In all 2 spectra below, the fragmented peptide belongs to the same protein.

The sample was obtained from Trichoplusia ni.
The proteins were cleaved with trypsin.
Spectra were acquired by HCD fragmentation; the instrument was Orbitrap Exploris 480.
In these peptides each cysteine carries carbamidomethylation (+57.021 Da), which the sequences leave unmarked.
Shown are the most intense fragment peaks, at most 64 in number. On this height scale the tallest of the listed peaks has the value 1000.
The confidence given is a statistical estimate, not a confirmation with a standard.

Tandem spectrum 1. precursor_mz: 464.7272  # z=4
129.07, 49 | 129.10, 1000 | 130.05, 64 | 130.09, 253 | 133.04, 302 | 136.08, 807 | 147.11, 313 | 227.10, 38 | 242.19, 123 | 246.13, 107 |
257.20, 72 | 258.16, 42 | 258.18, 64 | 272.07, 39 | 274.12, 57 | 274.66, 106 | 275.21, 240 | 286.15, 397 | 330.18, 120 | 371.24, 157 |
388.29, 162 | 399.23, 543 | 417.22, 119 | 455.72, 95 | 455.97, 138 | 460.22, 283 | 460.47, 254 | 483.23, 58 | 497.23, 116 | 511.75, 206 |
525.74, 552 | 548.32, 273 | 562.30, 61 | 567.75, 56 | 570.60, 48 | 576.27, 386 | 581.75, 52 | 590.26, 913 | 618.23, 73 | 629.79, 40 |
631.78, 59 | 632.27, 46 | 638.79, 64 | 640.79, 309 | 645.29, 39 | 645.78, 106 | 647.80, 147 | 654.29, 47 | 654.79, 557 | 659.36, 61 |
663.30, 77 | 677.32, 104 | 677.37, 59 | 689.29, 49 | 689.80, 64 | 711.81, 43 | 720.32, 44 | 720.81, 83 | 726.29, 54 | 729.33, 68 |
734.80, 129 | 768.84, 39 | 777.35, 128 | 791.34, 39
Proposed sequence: RELYDRCGEECLKK
Probability correct: 99%
Peaks accounted for: {"129.10": "y1-H2O", "130.09": "y1-NH3", "133.04": "C(cam) immonium", "136.08": "Y immonium", "147.11": "y1", "242.19": "int(LK)", "246.13": "int(CL-CO)", "257.20": "y2-H2O", "258.16": "a2", "258.18": "y2-NH3", "274.12": "int(CL)", "274.66": "y4^2", "275.21": "y2", "286.15": "b2", "330.18": "y5-H2O^2", "371.24": "a3", "388.29": "y3", "399.23": "b3", "417.22": "b6^2", "460.22": "precursor-H2O^4", "460.47": "precursor-NH3^4", "497.23": "b7^2", "525.74": "b8^2", "548.32": "y4", "562.30": "b4", "570.60": "b13^3", "581.75": "b9-NH3^2", "590.26": "b9^2", "638.79": "y10-H2O^2", "645.78": "b10-H2O^2", "647.80": "y10^2", "654.79": "b10^2", "659.36": "y5-H2O", "677.32": "b5", "677.37": "y5", "720.32": "y11-H2O^2", "726.29": "b11-NH3^2", "729.33": "y11^2", "734.80": "b11^2", "791.34": "b12^2"}

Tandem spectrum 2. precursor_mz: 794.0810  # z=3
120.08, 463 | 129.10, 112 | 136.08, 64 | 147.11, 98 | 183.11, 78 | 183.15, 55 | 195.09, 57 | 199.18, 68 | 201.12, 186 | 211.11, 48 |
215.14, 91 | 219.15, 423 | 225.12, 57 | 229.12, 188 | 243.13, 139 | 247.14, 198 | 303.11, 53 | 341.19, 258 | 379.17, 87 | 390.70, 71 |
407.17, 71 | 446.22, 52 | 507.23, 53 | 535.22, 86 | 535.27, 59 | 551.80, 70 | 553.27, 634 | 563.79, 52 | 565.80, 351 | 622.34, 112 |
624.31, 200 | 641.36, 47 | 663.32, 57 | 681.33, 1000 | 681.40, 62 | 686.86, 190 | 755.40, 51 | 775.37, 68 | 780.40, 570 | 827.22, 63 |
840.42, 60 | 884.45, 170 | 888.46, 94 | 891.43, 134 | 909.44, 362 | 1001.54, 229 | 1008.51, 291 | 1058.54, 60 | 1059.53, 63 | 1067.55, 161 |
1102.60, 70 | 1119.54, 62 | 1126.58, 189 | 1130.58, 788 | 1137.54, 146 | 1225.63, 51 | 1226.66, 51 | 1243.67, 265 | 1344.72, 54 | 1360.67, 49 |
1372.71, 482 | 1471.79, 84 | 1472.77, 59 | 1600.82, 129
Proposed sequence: FVNEERLLEIEVEVGAPDGHK
Probability correct: 90%
Peaks accounted for: {"120.08": "F immonium", "129.10": "y1-H2O", "147.11": "y1", "195.09": "int(GH)", "201.12": "int(EV-CO)", "211.11": "int(EV-H2O)", "215.14": "int(LE-CO)", "219.15": "a2", "225.12": "int(LE-H2O)", "229.12": "int(EV)", "243.13": "int(LE)", "247.14": "b2", "341.19": "y3", "390.70": "y8^2", "407.17": "int(PDGH)", "446.22": "y9-H2O^2", "535.27": "y5-H2O", "553.27": "y5", "565.80": "b9^2", "622.34": "b10^2", "624.31": "y6", "663.32": "y7-H2O", "681.33": "y7", "686.86": "b11^2", "775.37": "b6", "780.40": "y8", "888.46": "b7", "891.43": "y9-H2O", "909.44": "y9", "1001.54": "b8", "1008.51": "y10", "1058.54": "y19-H2O^2", "1067.55": "y19^2", "1102.60": "a9", "1119.54": "y11-H2O", "1130.58": "b9", "1137.54": "y11", "1243.67": "b10", "1344.72": "a11", "1372.71": "b11", "1600.82": "b13"}

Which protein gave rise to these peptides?
DnaJ homolog shv (LOC113493285, A0A7E5VFE9).

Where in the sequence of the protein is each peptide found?
RELYDRCGEECLKK (83-96), FVNEERLLEIEVEVGAPDGHK (199-219).

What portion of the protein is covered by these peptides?
Sequence coverage: 35/353 residues, 10%.